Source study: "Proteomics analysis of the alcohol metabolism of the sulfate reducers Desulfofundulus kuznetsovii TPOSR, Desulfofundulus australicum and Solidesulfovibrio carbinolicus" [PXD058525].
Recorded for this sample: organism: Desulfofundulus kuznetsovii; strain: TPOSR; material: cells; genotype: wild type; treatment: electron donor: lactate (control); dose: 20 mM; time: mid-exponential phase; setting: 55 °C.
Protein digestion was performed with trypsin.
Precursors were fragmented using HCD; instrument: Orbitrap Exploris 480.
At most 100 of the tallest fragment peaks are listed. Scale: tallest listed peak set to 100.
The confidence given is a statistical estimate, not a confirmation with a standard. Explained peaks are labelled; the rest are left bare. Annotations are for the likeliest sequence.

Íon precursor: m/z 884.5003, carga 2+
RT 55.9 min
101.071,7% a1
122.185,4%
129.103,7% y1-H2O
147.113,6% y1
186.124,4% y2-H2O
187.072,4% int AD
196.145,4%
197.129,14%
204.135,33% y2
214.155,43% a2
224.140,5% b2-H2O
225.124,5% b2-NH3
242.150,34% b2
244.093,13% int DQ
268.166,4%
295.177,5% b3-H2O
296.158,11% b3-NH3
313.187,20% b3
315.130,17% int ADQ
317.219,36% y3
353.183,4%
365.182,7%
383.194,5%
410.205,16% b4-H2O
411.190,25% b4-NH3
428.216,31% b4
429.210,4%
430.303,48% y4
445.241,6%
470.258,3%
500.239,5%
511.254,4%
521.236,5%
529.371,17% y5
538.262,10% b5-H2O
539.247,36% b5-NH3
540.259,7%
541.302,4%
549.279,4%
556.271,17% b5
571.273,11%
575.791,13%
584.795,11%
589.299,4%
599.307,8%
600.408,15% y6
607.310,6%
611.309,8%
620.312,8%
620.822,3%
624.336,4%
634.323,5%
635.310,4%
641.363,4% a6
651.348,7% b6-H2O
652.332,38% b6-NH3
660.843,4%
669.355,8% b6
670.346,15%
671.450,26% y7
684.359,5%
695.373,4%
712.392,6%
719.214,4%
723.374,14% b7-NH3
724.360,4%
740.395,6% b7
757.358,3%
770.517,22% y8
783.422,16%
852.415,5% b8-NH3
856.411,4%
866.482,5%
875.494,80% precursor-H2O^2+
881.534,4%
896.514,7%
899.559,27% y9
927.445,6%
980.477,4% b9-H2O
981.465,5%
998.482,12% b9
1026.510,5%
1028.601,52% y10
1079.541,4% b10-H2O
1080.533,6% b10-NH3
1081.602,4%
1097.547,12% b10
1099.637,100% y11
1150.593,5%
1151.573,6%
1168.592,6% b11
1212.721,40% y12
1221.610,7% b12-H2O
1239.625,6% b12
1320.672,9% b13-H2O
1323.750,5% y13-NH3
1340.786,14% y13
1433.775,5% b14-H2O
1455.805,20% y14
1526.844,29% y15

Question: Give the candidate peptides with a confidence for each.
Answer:
#1 QLADQLAEEVAAVIIGK (99%)

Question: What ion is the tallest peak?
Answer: The peak at m/z 1099.637 is the ion y11, which here means the last 11 residues (AEEVAAVIIGK), charge 1+.

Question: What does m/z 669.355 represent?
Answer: That's b6 at m/z 669.355, in other words the first 6 residues (QLADQL), charge 1+.

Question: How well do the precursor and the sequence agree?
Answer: The calculated m/z is 884.4962, so the error is +4.7 ppm.